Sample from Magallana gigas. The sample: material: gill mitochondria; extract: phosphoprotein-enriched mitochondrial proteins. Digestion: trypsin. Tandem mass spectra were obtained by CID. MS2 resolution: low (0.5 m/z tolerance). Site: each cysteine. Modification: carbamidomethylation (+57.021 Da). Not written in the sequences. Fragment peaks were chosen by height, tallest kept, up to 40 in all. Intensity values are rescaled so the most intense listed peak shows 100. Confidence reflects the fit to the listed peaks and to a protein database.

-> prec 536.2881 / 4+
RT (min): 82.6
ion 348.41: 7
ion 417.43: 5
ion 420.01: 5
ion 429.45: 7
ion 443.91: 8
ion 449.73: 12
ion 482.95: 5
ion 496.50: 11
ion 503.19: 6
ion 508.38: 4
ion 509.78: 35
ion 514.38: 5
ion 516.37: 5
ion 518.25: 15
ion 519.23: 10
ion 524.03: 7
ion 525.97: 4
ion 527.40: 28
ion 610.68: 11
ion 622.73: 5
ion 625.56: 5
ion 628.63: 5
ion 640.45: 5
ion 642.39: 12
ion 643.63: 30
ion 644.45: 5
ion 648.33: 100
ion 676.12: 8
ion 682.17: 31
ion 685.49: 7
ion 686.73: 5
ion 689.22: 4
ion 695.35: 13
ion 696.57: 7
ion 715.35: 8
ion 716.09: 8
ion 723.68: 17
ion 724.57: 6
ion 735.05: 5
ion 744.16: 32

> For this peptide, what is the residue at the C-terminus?
Lysine, symbol K.

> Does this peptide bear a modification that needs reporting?
Modifications to report: none.

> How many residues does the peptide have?
It contains 21 residues.

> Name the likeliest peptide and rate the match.
#1 VTLDNLGGSPLHNAAEVGHLK (0.99)

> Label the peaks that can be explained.
mz,ion
648.33,y19^3
744.16,y15^2
682.17,y6 or y20^3
643.63,y12^2
695.35,b14^2 or b7-H2O
610.68,y18^3
496.50,y15^3
715.35,y14^2